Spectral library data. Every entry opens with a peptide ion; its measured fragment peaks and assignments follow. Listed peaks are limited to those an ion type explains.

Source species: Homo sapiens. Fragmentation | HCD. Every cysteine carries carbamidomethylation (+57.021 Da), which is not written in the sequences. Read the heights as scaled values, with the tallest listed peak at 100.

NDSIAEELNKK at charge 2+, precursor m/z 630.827
[129.102]=13 <y1-H2O>
[147.113]=6 <y1>
[185.057]=4 <internal-DS-H2O>
[202.083]=18 <a2>
[203.066]=2 <internal-DS>
[212.067]=5 <b2-H2O>
[213.050]=6 <b2-NH3>
[230.077]=66 <b2>
[275.207]=6 <y2>
[299.099]=60 <b3-H2O>
[317.110]=31 <b3>
[330.129]=5 <internal-AEE>
[389.251]=11 <y3>
[412.184]=18 <b4-H2O>
[502.334]=12 <y4>
[507.282]=4 <y9-H2O^2>
[516.291]=25 <y9^2>
[573.805]=7 <y10^2>
[621.827]=6 <precursor-H2O^2>
[622.315]=11 <precursor-NH3^2>
[760.416]=25 <y6>
[813.439]=6 <y7-H2O>
[814.431]=5 <y7-NH3>
[831.456]=100 <y7>
[944.540]=32 <y8>
[1031.570]=38 <y9>
Probability correct: 0.99